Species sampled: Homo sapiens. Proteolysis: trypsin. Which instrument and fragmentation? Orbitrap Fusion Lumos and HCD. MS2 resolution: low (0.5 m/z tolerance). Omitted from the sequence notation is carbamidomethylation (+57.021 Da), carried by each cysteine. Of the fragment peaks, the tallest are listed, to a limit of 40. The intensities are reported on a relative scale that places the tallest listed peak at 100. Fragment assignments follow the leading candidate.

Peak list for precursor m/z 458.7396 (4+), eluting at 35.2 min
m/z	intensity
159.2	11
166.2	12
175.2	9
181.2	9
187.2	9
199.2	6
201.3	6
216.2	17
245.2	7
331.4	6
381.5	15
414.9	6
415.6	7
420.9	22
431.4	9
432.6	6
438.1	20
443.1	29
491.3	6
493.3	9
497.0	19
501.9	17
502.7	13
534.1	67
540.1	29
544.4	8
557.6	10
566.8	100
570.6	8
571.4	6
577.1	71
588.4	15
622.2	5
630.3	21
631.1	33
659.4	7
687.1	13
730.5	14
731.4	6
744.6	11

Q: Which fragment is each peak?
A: 166.2 -> y2^2, 175.2 -> y1, 216.2 -> b2, 331.4 -> y2, 415.6 -> b7^2, 420.9 -> y10^3, 438.1 -> y7^2, 443.1 -> b4-NH3 or y3-NH3, 501.9 -> y8^2, 566.8 -> y9^2, 630.3 -> y10^2, 687.1 -> y11^2 or b12^2, 744.6 -> y12^2

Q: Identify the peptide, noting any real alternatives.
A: SQEDLKEQLAMVERR (very strong)

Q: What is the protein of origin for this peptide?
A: Myosin-2 (MYH2, Q9UKX2), residues 1669 to 1683; it is shared, with other genes numbering 1.

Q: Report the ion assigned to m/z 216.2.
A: Peak m/z 216.2 -> b2: the first 2 residues (SQ), charge 1+.